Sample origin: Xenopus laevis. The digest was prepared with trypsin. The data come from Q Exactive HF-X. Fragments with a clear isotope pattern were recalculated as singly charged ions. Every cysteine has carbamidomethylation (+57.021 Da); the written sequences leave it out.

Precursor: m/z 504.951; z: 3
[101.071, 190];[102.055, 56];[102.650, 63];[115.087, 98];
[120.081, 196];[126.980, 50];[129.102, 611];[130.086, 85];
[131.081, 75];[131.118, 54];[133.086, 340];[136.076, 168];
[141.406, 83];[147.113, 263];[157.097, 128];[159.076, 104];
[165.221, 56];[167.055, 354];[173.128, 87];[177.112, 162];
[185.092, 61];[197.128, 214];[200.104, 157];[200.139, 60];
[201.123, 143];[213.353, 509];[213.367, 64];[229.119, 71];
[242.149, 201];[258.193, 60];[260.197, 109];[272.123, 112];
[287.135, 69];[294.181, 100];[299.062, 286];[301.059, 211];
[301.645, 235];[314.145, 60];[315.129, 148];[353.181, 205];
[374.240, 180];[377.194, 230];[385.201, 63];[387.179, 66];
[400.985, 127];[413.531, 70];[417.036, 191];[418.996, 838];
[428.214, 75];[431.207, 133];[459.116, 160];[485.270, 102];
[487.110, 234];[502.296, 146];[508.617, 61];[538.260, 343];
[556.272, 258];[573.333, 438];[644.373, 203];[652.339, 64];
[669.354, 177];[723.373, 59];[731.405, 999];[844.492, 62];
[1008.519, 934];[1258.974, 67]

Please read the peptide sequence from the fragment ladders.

Precursor record: m/z 504.951 | charge 3+ | neutral mass 1511.831 Da.

y series read C-terminus first; origin at water plus a proton (19.018):
y1 147.113: +128.095 = K
y2 260.197: +113.084 = L/I
y3 374.240: +114.043 = N
y4 502.296: +128.056 = Q
y5 573.333: +71.037 = A
y6 644.373: +71.040 = A
y7 731.405: +87.032 = S
y8 844.492: +113.087 = L/I
Gap between the last y ion and the whole peptide (MH+): 668.35 = a gap of unknown composition

b ladder, read from the N-terminal end, beginning with a proton (1.007):
b2 242.149: +241.142 = tentatively L/I + Q, order unknown
b(n) 556.272: +314.123 = tentatively Q + W, order unknown
b(n) 669.354: +113.082 = L/I

Putting the steps together: (241.142 Da)(314.123 Da)LLSAAQNLK. This is not a full sequence. Any L could be I.

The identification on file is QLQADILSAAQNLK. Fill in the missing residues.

- QL: calculated 241.143, observed 241.142
- QAD: calculated 314.123, observed 314.123
Total: 1511.831 Da calculated, 1511.831 Da from the precursor.

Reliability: 0.99
Assignments: 101.07 [a1], 129.10 [y1-H2O], 130.09 [y1-NH3], 147.11 [y1], 242.15 [b2], 260.20 [y2], 314.15 [int. AQN], 315.13 [int. QAD], 353.18 [b3-NH3], 374.24 [y3], 428.21 [int. LQAD], 485.27 [y4-NH3], 502.30 [y4], 538.26 [b5-H2O], 556.27 [b5], 573.33 [y5], 644.37 [y6], 652.34 [b6-NH3], 669.35 [b6], 731.41 [y7], 844.49 [y8]